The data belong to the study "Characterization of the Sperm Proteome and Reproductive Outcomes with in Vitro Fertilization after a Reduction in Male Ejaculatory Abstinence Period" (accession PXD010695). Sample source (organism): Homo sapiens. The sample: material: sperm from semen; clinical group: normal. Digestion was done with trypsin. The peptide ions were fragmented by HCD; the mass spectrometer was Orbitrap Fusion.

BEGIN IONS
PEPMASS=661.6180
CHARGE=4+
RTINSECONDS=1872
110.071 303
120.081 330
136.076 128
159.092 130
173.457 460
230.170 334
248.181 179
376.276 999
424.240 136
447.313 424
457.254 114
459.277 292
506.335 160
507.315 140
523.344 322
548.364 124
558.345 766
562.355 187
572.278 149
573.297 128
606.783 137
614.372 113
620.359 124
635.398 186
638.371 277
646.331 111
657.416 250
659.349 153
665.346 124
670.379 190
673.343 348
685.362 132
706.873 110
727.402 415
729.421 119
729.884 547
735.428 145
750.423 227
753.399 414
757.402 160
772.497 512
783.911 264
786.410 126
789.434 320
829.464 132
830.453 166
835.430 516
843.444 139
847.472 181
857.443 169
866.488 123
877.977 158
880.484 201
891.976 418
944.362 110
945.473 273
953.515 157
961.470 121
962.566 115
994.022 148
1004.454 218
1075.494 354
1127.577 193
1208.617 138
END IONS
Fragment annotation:
376.276  y1
558.345  b4
753.399  y4
230.170  tag ion
120.081  F immonium
523.344  y2
789.434  b11²⁺
459.277  b3
638.371  y3
657.416  b5
880.484  b13-H2O²⁺
953.515  y6
994.022  y13²⁺
829.464  b7
620.359  y3-H2O
866.488  y5
Ranking:
  [TMT6plex]-GTAVVN[Deamidated]GEFK[TMT6plex]DLSLDDFK[TMT6plex] [good]
Elemental formula: C111[13C]12H194N23[15N]3O37
Calculated mass: 2642.4412 Da
Matched intensity: 34%
Backbone bonds with an ion: 11 of 17
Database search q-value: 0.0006
Species: Homo sapiens
Precursor neutral mass: 2642.443 Da
Residues the ladder does not order: G1-A3, N6-G7, E8-D11